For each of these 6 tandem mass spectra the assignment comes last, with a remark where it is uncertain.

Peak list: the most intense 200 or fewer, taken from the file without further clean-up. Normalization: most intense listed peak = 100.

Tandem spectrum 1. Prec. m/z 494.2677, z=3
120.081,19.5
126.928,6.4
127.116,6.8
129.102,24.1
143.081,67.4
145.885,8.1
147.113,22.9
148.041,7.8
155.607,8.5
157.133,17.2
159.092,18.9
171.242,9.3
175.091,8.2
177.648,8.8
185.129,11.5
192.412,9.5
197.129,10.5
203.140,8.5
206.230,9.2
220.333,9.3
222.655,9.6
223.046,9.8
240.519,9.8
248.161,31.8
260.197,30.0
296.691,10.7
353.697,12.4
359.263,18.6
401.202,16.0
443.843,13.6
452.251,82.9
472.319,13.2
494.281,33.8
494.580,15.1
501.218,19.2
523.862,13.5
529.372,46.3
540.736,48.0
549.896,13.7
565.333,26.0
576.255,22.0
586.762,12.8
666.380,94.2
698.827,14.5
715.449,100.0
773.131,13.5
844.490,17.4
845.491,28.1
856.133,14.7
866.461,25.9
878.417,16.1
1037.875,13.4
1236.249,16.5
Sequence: LATDITAETLGFTK
Confidence: 0.99
Calculated monoisotopic mass: 1479.7821 Da; Bonds covered: 8 of 13; Residues the ladder does not order: L1-A2, T3-D4, I5-T6, A7-E8, G11-F12
Labelled peaks:
  147.11 y1
  248.16 y2
  452.25 y4
  565.33 y5
  666.38 y6
  866.46 y8
  185.13 b2
  401.20 b4
  129.10 y1-H2O
  157.13 a2
  120.08 F immonium

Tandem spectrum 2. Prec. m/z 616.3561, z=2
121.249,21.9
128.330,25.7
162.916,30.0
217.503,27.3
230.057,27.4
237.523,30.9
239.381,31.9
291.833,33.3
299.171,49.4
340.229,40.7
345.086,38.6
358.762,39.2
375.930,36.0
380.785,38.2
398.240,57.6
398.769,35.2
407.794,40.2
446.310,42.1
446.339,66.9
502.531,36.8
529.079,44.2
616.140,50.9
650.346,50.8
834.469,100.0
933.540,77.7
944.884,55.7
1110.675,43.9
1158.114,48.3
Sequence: AVQVIADAVAFK
Confidence: 0.90
Calculated monoisotopic mass: 1230.6972 Da; Bonds covered: 3 of 11; Residues the ladder does not order: A1-Q3, I5-A6, D7-K12
Labelled peaks:
  650.35 y6
  834.47 y8
  933.54 y9
  299.17 b3
  398.24 b4

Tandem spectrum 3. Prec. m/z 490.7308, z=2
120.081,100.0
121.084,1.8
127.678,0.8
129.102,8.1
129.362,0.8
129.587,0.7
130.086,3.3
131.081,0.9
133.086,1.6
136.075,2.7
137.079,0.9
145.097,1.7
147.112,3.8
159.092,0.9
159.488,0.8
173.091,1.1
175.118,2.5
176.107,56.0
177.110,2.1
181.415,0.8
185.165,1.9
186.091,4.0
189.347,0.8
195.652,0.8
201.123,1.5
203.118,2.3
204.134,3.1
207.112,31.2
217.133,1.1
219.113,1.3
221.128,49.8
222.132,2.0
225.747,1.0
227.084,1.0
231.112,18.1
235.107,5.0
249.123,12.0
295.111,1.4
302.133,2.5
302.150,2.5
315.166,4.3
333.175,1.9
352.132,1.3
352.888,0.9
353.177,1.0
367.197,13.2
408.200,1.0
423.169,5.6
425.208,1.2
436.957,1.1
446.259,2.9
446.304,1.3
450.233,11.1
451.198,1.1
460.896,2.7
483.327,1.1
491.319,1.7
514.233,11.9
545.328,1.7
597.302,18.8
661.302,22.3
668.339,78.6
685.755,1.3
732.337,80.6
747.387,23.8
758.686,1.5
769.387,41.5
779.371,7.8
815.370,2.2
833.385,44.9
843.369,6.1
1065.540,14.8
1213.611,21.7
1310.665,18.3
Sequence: FTAFM(ox)GYK
Confidence: 0.99
Calculated monoisotopic mass: 979.4473 Da; Bonds covered: 6 of 7; Residues the ladder does not order: G6-Y7
Labelled peaks:
  147.11 y1
  367.20 y3
  514.23 y4
  661.30 y5
  732.34 y6
  833.39 y7
  249.12 b2
  129.10 y1-H2O
  130.09 y1-NH3
  450.23 y4-CH4SO
  597.30 y5-CH4SO
  668.34 y6-CH4SO
  769.39 y7-CH4SO
  815.37 y7-H2O
  231.11 b2-H2O
  302.15 b3-H2O
  221.13 a2
  145.10 int(TA-CO)
  173.09 int(TA)
  219.11 int(AF)
  295.11 int(FM(ox))
  352.13 int(FM(ox)G)
  423.17 int(AFM(ox)G)
  120.08 F immonium
  136.08 Y immonium
  121.08 F immonium 13C
  222.13 a2 13C

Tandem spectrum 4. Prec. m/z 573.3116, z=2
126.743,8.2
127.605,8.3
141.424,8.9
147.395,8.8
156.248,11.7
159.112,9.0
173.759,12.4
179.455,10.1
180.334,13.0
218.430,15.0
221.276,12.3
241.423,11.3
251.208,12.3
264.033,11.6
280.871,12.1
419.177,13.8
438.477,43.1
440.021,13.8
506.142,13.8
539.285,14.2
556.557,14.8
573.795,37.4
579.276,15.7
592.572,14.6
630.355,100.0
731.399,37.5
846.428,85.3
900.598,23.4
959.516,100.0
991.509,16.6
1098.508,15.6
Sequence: SVLDTPLSSAR
Confidence: 0.90
Calculated monoisotopic mass: 1144.6088 Da; Bonds covered: 4 of 10; Residues the ladder does not order: S1-V2, P6-R11
Labelled peaks:
  630.36 y6
  731.40 y7
  846.43 y8
  959.52 y9
  159.11 a2

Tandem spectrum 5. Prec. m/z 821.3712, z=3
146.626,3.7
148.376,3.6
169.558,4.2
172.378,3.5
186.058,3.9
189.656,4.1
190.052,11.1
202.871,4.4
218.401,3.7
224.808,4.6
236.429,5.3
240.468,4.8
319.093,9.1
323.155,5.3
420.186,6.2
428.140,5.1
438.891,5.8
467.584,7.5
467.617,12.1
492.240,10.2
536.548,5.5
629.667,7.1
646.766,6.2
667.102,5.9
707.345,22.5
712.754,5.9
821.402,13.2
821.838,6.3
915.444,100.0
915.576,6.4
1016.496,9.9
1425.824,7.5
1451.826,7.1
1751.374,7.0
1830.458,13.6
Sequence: (ac)-M(ox)ESDEAAAVSPQATTPSGGTGASGPK
Confidence: 0.60
Alternatives: other, probability 0.40
Labelled peaks:
  915.44 y11
  1016.50 y12
  707.35 y16^2
  190.05 b1
  319.09 b2

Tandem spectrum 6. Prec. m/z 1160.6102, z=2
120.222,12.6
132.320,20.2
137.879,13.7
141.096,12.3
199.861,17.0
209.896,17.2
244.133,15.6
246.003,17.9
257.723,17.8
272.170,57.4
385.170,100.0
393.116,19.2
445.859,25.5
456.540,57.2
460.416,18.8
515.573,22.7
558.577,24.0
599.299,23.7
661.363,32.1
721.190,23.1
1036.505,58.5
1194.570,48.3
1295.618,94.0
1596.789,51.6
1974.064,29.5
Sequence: LIPTGEITSITGTPYDFLEPR
Confidence: 0.90
Calculated monoisotopic mass: 2319.1998 Da; Bonds covered: 6 of 20; Residues the ladder does not order: L1-I7, T8-I10, G12-T13, P14-D16, F17-E19, P20-R21
Labelled peaks:
  272.17 y2
  661.36 y5
  1036.51 y8
  1194.57 y10
  1295.62 y11
  1596.79 y14
  385.17 int(PTGE)
  599.30 int(PTGEIT)

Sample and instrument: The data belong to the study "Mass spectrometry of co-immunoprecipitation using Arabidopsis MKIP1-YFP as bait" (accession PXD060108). The sample was obtained from Arabidopsis thaliana. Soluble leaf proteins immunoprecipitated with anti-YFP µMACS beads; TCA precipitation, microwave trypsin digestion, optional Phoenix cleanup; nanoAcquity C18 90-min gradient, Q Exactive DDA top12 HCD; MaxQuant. The digest was prepared with trypsin. Analysis was carried out on Q Exactive. Note that fragments of known charge are reported as if singly charged.